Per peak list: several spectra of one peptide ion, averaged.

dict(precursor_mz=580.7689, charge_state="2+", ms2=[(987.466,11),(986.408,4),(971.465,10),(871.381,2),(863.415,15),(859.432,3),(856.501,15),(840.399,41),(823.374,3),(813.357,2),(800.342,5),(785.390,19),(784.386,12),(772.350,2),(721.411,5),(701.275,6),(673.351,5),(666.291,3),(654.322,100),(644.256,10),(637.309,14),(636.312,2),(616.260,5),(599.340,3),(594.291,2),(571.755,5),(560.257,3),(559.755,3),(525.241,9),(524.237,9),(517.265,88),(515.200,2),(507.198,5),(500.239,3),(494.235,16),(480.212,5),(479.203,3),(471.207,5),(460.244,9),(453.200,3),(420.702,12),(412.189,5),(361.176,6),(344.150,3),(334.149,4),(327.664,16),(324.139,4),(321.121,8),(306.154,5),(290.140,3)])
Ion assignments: y2 290.14 | int. FW-28 306.15 | b2 321.12 | int. WH 324.14 | y6^2 327.66 | int. FW 334.15 | y3-17 344.15 | y3 361.18 | y7-17^2 412.19 | y7^2 420.70 | y4 460.24 | int. FWH 471.21 | a3 479.20 | y8^2 494.24 | y5-17 500.24 | b3 507.20 | y5 517.27 | precursor-18^2 571.76 | a4 616.26 | y6-18 636.31 | b4 644.26 | y6 654.32 | b5 701.28 | a6 772.35 | b6 800.34 | y7-17 823.37 | y7 840.40 | b7 871.38 | b8 986.41 | y8 987.47
Ranking:
  (ac)-MFWHGVADR: 99%
PTMs: acetylation on the N-terminus
Monoisotopic mass: 1159.5233 Da
Residues whose order the peaks leave open: none

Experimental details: This one is from Zea mays. Which fragmentation method? CID.